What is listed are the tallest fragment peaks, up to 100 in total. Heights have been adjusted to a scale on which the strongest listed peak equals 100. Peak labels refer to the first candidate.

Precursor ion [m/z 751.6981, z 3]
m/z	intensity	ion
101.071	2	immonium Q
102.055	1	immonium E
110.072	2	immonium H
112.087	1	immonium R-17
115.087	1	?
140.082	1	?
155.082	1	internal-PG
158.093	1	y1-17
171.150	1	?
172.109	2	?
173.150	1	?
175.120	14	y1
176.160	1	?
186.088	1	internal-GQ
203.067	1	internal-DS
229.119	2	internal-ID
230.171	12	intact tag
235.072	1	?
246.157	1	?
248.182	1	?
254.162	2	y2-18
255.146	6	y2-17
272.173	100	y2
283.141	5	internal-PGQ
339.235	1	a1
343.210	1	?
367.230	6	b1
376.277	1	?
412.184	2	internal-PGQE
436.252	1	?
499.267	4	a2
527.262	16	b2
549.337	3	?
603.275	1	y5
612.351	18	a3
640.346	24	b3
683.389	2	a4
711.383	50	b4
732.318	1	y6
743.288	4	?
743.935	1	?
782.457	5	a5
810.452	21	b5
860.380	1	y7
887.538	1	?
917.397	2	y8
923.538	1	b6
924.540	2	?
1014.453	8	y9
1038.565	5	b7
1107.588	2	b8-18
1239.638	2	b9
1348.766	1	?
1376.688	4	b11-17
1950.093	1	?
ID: [TMT6plex]-HC[Carbamidomethyl]IAVIDSNPGQEESDPR, probability 99%
Molecular formula: C90[13C]4H150N27[15N]O34S | Theoretical neutral mass: 2252.0694 Da | Error: +1.3 ppm | Explained intensity: 92% | Source protein: Sentrin-specific protease 6 (SENP6, Q9GZR1) | Position in protein: 832-849 | Species: Homo sapiens | Observed mass: 2252.072 Da | Order not fixed by the main ion series: S8-N9, E14-D16

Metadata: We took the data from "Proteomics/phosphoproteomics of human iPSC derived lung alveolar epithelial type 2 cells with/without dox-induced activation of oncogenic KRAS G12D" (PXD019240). Sample from Homo sapiens. Sample conditions: strain: iPSC line with NKX2-1 GFP and SFTPC tdTomato reporters; material: iPSC-derived alveolar epithelial type 2 cells; genotype: doxycycline-inducible KRAS G12D in AAVS1; extract: whole proteome; tmt mix: doxycycline vs vehicle. The peptides result from digestion with trypsin. Data acquired on Q Exactive HF-X. Fragments with a clear isotope pattern were recalculated as singly charged ions.